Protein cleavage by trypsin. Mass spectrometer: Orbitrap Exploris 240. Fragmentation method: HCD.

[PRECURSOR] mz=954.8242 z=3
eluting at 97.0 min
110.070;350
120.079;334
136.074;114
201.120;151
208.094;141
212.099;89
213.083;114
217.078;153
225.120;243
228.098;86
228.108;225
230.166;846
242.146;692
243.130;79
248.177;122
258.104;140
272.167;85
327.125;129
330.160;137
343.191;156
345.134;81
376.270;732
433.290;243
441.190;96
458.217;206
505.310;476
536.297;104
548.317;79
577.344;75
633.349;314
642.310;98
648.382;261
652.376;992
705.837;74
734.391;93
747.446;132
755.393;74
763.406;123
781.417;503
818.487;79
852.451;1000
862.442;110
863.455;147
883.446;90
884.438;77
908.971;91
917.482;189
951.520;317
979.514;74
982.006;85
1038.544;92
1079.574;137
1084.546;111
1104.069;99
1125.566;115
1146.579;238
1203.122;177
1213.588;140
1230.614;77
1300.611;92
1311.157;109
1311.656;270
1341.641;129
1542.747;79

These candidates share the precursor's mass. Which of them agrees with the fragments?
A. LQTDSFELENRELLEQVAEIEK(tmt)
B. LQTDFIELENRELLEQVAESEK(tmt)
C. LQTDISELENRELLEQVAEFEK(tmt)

Result: C, LQTDISELENRELLEQVAEFEK(tmt).

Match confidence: confident, 99%
Identified fragments: y5+ at 852.451 | y3+ at 652.376 | whole tag at 230.166 | y1+ at 376.270 | b2+ at 242.146 | y4+ at 781.417 | y2+ at 505.310 | imm(F) at 120.079 | y6+ at 951.520 | y20++ isotope at 1311.656 | b2-NH3+ at 225.120 | y17++ at 1146.579 | b4+ at 458.217 | y13++ at 917.482 | y18++ at 1203.122 | b3+ at 343.191 | TD internal at 217.078 | IS internal at 201.120 | EQ internal at 258.104 | y7+ at 1079.574 | TDI internal at 330.160 | QTD-H2O internal at 327.125 | y4-H2O+ at 763.406 | y20++ at 1311.157 | b4-NH3+ at 441.190 | y15++ at 1038.544 | y13-NH3++ at 908.971 | b15-H2O++ at 883.446 | y14++ at 982.006 | QTD internal at 345.134 | EL internal at 243.130 | b12-H2O++ at 705.837